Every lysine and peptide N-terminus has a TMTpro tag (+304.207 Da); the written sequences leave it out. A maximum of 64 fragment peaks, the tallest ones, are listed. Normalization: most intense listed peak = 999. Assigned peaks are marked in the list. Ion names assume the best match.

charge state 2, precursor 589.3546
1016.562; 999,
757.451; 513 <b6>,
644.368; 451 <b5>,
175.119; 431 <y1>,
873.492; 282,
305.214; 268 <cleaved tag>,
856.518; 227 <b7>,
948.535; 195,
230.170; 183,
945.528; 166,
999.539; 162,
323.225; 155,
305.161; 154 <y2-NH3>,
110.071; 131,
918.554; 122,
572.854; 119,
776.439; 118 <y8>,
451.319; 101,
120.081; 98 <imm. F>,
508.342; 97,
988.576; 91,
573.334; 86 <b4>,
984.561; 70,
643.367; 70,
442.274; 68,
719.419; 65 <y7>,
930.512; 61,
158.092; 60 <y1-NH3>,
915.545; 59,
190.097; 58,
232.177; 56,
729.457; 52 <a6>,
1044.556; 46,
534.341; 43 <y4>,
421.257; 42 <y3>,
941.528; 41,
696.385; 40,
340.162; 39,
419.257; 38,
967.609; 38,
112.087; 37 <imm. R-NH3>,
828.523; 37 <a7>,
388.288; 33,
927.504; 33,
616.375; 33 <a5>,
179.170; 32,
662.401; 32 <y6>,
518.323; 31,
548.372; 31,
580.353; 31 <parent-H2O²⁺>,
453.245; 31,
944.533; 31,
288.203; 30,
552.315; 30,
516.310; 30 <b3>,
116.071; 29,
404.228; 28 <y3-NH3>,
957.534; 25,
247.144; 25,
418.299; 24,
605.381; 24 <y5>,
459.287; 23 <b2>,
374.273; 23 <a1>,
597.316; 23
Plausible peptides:
#1 PGGGALVFR 0.99
Mods: only the fixed ones | Chemical formula: C48[13C]7H89N13[15N]2O13 | Monoisotopic mass: 1176.6940 Da | Mass error: +0.6 ppm | Bond coverage: 8 of 8 | Species: Mus musculus | Order taken from the database: none

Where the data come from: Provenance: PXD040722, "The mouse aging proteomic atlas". organism=Mus musculus. For digestion, trypsin was used. Source instrument: Orbitrap Fusion Lumos.